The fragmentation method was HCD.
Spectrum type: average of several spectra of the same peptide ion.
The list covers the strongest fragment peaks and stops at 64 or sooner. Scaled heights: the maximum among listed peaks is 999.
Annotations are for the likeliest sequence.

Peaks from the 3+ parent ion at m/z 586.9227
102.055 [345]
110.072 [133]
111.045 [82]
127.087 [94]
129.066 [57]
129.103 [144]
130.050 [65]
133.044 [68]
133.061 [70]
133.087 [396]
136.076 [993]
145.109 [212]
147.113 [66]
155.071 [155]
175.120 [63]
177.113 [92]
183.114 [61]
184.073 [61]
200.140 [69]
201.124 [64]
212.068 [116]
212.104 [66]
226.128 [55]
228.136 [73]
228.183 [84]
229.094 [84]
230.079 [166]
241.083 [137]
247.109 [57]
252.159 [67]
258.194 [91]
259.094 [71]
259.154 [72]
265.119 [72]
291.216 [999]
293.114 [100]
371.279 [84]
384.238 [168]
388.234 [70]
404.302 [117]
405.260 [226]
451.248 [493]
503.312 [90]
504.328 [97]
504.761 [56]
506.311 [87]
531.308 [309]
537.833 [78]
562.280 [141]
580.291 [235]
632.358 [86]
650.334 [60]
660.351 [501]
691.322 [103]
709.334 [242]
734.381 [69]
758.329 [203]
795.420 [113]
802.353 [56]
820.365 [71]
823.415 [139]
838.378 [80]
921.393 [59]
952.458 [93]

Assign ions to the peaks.
y1: 291.216
imm. Y: 136.076
b5-H3PO4: 660.351
y2: 451.248
imm. E: 102.055
b4-H3PO4: 531.308
y4: 709.334
y3: 580.291
cleaved tag: 145.109
b5: 758.329
b3-H3PO4: 384.238
y3-H2O: 562.280
b6-H3PO4: 823.415
int(EE-H2O): 241.083
y4-H2O: 691.322
int(EY): 293.114
b7-H3PO4: 952.458
b1: 258.194
y5: 838.378
int(EY-CO): 265.119
y5-H2O: 820.365
int(EE): 259.094
imm. C(cam): 133.044
b6: 921.393
y2 2+: 226.128

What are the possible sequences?
(itraq4)-LGS(ph)FEYEEEC(cam)K(itraq4) (firm)